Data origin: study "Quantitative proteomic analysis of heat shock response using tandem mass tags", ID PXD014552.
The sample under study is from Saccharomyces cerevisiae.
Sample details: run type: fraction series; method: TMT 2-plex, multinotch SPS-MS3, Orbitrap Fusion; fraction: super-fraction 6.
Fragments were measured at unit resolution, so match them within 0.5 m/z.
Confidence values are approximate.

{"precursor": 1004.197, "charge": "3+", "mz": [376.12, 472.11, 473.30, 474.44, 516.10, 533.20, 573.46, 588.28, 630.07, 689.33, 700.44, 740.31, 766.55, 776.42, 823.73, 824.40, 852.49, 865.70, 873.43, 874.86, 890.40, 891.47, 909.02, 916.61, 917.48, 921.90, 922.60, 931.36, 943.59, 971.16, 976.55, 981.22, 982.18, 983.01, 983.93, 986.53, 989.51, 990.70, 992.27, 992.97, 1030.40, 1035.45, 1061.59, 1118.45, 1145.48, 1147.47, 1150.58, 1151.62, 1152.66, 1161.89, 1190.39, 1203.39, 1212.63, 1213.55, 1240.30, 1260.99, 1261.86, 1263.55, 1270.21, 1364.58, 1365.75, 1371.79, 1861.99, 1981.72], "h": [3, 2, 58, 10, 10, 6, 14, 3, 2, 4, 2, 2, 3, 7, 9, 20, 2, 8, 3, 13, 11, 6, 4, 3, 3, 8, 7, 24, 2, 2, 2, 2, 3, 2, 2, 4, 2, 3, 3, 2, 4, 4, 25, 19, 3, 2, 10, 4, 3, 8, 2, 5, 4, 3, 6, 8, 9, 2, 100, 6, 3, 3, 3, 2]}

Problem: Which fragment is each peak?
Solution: 376.12 y1, 473.30 y2, 474.44 y2 isotope, 516.10 b7++ or b3-NH3, 533.20 b3, 573.46 b8++, 588.28 y3, 766.55 b11++, 776.42 y5, 824.40 b12++, 873.43 y6-NH3, 874.86 b13++, 890.40 y6, 891.47 y6 isotope, 921.90 b14-H2O++, 931.36 b14++, 986.53 y7-NH3, 1030.40 b7, 1118.45 b17++, 1145.48 b8, 1150.58 y8, 1151.62 y8 isotope, 1161.89 y18++ or b18++, 1263.55 y9, 1364.58 y10, 1365.75 y10 isotope, 1371.79 b10

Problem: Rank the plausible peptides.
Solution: (+229.16)-TSDRLLDDILC(+57.02)DTIFLNSTDPK(+229.16)
Assignment confidence: very high

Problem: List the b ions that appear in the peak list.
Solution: b3, b7, b8, b10, b11, b12, b13, b14 and b17.